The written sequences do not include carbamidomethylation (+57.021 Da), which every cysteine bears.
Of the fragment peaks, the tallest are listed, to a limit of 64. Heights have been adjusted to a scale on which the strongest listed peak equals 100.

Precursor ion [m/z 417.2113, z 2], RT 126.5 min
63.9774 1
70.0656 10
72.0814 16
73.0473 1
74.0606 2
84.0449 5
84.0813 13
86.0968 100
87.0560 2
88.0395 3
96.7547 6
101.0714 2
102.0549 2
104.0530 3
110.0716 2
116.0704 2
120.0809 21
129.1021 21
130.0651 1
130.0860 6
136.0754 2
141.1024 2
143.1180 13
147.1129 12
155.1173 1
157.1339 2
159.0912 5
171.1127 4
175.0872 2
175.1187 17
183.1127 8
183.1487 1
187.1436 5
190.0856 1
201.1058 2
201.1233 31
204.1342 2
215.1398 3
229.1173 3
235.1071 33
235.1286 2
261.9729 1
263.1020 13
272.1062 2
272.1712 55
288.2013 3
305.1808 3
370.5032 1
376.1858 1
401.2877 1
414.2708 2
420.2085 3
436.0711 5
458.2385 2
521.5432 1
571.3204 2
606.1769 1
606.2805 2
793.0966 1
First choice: DFLADPR
Match confidence: leaning, 75%
Measured neutral mass: 832.408 Da
Fragment assignments: 70.0656 immonium P; 86.0968 immonium L/I; 88.0395 a1; 120.0809 immonium F; 175.1187 y1; 235.1071 a2; 263.1020 b2; 272.1712 y2; 376.1858 b3; 458.2385 y4; 571.3204 y5

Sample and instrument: The sample originates from Trichoplax sp. H2. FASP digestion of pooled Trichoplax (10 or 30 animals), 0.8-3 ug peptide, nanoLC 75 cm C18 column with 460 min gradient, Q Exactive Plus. Conditions of this sample: material: whole animals. Enzyme used for proteolysis: trypsin. The spectra were recorded with HCD fragmentation.